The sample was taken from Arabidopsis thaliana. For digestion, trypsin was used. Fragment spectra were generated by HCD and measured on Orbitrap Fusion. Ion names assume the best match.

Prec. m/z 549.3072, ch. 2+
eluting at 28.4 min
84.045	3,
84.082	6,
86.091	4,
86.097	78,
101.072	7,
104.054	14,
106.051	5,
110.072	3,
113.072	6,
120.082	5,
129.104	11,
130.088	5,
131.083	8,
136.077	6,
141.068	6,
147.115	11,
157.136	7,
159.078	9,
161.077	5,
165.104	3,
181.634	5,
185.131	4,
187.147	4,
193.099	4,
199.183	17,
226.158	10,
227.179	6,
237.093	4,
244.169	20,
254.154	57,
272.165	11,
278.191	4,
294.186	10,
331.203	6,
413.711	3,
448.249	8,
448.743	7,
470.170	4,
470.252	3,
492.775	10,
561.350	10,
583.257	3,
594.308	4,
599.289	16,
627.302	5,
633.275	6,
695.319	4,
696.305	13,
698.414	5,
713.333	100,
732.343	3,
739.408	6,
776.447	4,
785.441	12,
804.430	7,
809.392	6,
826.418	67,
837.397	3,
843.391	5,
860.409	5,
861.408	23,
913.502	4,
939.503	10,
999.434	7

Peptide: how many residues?
It has 10 residues.

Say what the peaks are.
84.045 is immonium Q-NH3; 84.082 is immonium K-NH3; 86.097 is immonium L/I; 101.072 is immonium Q; 110.072 is immonium H; 120.082 is immonium F; 129.104 is y1-H2O; 130.088 is y1-NH3; 147.115 is y1; 157.136 is a2; 185.131 is b2; 294.186 is y2; 448.249 is y8-H2O^2; 448.743 is y8-NH3^2; 492.775 is y9^2; 561.350 is y5; 594.308 is b6; 698.414 is y6; 785.441 is y7; 913.502 is y8

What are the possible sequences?
LAQSHGPIFK
P(correct): 0.99

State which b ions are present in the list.
b2 and b6.

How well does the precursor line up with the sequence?
The mass error is -2.8 ppm, as the calculated m/z is 549.3087.